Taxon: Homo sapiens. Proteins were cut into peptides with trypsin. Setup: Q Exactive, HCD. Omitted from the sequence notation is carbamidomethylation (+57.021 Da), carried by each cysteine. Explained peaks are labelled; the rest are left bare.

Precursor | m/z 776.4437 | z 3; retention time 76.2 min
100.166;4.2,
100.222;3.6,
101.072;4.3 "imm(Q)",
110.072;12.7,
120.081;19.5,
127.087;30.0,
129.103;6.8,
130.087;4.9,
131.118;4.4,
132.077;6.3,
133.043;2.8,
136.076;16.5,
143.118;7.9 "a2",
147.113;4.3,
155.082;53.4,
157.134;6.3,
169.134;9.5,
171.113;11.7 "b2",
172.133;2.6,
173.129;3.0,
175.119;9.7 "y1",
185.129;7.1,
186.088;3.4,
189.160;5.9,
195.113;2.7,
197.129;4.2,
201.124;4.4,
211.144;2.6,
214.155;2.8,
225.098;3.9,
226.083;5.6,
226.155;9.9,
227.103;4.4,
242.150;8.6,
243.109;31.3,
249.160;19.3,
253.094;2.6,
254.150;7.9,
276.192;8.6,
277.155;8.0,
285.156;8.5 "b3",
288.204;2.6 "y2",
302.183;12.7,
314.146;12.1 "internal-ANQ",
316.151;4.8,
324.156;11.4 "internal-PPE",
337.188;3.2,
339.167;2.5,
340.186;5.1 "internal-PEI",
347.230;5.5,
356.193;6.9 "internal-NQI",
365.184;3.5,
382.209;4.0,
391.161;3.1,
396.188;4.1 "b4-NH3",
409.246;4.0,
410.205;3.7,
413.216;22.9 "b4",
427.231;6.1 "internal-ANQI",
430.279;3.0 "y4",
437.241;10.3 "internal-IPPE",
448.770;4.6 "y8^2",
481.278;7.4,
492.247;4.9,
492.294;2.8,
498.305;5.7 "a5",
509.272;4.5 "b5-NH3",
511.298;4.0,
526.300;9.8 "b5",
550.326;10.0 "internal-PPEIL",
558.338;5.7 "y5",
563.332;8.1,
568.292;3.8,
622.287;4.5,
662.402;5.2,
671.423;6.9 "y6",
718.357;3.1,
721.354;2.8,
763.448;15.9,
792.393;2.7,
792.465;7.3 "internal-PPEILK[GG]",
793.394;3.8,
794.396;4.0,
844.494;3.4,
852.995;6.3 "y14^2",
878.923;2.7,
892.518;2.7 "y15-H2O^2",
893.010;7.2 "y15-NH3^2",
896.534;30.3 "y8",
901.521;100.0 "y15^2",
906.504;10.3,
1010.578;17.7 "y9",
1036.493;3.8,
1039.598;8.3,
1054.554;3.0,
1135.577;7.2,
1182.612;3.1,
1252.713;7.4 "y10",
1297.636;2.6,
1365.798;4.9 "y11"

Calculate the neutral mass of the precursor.
Subtract 1.00728 from the m/z and multiply the result by 3: 2326.309 Da.

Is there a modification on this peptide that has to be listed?
Yes. To be listed: a diglycine remnant of ubiquitin on K11.

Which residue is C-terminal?
R, that is, arginine.

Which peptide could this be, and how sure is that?
VANQIPPEILK[GG]NPQLQAAIR [99%]

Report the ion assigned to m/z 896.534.
m/z 896.534 is assigned as y8, that is, the last 8 residues (PQLQAAIR), charge 1+.